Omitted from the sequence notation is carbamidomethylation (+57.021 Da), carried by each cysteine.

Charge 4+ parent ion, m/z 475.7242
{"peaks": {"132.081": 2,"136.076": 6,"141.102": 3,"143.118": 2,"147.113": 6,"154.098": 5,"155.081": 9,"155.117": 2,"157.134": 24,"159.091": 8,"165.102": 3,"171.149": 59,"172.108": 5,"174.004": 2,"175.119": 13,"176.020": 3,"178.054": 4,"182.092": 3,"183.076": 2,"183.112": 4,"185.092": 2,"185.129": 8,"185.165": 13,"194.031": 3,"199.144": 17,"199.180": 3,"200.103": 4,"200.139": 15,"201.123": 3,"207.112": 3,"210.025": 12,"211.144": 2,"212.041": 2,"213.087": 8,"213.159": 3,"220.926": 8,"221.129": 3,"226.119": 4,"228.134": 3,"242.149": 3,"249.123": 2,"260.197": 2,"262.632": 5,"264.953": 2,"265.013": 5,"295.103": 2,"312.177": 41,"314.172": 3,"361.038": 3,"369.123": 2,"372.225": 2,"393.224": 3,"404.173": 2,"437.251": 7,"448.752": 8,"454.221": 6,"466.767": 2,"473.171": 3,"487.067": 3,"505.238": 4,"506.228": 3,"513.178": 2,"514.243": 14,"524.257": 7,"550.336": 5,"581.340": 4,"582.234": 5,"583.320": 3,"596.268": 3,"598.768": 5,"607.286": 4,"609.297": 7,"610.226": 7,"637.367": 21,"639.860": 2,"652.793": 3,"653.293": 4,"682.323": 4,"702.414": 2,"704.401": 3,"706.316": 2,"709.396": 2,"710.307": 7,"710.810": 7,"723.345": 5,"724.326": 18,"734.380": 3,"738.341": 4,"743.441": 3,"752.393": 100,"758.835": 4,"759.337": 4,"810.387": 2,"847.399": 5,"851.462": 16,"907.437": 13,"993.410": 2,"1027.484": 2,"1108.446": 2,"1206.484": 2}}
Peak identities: a2 = 157.13, y1 = 175.12, b2 = 185.13, y4^2 = 262.63, y2 = 312.18, y8^2 = 454.22, internal PDME = 473.17, y13^3 = 506.23, internal DMEH = 513.18, y9-NH3^2 = 514.24, y4 = 524.26, internal PQGTPD = 596.27, internal PDMEH = 610.23, y11^2 = 652.79, y11^2+i = 653.29, y6 = 682.32, y12^2 = 710.31, y12^2+i = 710.81, y13^2 = 758.84, y13^2+i = 759.34, y7 = 810.39, y8 = 907.44
Possible identities:
* ALQAPDMEHPQGTPDHR, probability 99%
Mods: none | Formula: C79H122N26O27S | Mass error: -0.9 ppm | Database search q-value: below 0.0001

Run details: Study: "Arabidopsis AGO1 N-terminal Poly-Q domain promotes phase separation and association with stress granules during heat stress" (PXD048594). Origin (species): Arabidopsis thaliana. Sample conditions: material: seedlings, GFP immunoprecipitate. Digestion was done with trypsin. Mass spectrometer: Q Exactive Plus.